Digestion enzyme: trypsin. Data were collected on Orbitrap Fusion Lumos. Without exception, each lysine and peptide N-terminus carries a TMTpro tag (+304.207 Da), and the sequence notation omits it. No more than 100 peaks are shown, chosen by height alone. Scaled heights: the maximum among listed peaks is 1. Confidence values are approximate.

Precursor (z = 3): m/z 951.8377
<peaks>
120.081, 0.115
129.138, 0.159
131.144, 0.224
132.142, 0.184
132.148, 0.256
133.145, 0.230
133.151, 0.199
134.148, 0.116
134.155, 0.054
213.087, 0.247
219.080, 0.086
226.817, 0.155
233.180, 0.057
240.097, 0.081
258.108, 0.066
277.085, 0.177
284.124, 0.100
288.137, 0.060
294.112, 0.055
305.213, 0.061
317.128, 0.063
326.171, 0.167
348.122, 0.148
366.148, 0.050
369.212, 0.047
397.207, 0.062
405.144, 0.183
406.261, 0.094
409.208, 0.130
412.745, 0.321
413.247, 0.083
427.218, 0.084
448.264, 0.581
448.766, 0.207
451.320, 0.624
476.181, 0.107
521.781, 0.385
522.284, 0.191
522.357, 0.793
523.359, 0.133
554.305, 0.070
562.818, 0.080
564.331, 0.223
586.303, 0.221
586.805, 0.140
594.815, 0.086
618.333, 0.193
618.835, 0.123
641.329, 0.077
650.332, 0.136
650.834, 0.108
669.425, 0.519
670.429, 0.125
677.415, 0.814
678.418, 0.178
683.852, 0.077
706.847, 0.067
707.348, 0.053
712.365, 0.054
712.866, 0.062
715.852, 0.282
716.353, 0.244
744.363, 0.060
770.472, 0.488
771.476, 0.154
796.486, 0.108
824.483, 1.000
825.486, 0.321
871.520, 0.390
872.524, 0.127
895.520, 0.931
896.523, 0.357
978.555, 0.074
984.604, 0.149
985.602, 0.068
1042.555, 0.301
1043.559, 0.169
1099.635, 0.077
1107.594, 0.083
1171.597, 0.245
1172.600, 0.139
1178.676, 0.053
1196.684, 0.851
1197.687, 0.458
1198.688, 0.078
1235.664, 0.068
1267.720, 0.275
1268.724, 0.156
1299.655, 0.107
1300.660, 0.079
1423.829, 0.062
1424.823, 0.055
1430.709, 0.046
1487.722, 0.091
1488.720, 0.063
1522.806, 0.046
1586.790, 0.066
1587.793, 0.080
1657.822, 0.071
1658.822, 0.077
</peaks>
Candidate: TGTLFAM[+15.9949]EQMGVAPDLTTFAK
Confidence: 99%
Lower-ranked matches: none
PTMs: oxidation on M7 | Elemental formula: C115[13C]14H207N25[15N]4O38S2 | Calculated monoisotopic mass: 2852.4949 Da | Mass error: -1.3 ppm | Backbone bonds with an ion: 19 of 20 | Stretches of unproven order: G2-T3
Marked peaks:
* 120.081 = imm. F
* 129.138 = reporter
* 131.144 = reporter
* 132.142 = reporter
* 132.148 = reporter
* 133.145 = reporter
* 133.151 = reporter
* 134.148 = reporter
* 134.155 = reporter
* 213.087 = int PD
* 219.080 = int AM[+15.9949]
* 240.097 = int EQ-H2O
* 258.108 = int EQ
* 277.085 = int M[+15.9949]E
* 284.124 = int APD
* 288.137 = int MGV
* 305.213 = tag ion
* 317.128 = int QMG
* 326.171 = int PDL
* 348.122 = int AM[+15.9949]E
* 366.148 = int FAM[+15.9949]
* 397.207 = int APDL
* 405.144 = int M[+15.9949]EQ
* 406.261 = b(1)
* 427.218 = int PDLT
* 451.320 = y(1)
* 476.181 = int AM[+15.9949]EQ
* 522.357 = y(2)
* 523.359 = y(2)+i
* 564.331 = b(3)
* 669.425 = y(3)
* 670.429 = y(3)+i
* 677.415 = b(4)
* 678.418 = b(4)+i
* 770.472 = y(4)
* 771.476 = y(4)+i
* 796.486 = a(5)
* 824.483 = b(5)
* 825.486 = b(5)+i
* 871.520 = y(5)
* 872.524 = y(5)+i
* 895.520 = b(6)
* 896.523 = b(6)+i
* 978.555 = b(7)-CH4SO
* 984.604 = y(6)
* 985.602 = y(6)+i
* 1042.555 = b(7)
* 1043.559 = b(7)+i
* 1099.635 = y(7)
* 1107.594 = b(8)-CH4SO
* 1171.597 = b(8)
* 1172.600 = b(8)+i
* 1178.676 = y(8)-H2O
* 1196.684 = y(8)
* 1197.687 = y(8)+i
* 1198.688 = y(8)+2i
* 1235.664 = b(9)-CH4SO
* 1267.720 = y(9)
* 1268.724 = y(9)+i
* 1299.655 = b(9)
* 1300.660 = b(9)+i
* 1430.709 = b(10)
* 1487.722 = b(11)
* 1488.720 = b(11)+i
* 1586.790 = b(12)
* 1587.793 = b(12)+i
* 1657.822 = b(13)
* 1658.822 = b(13)+i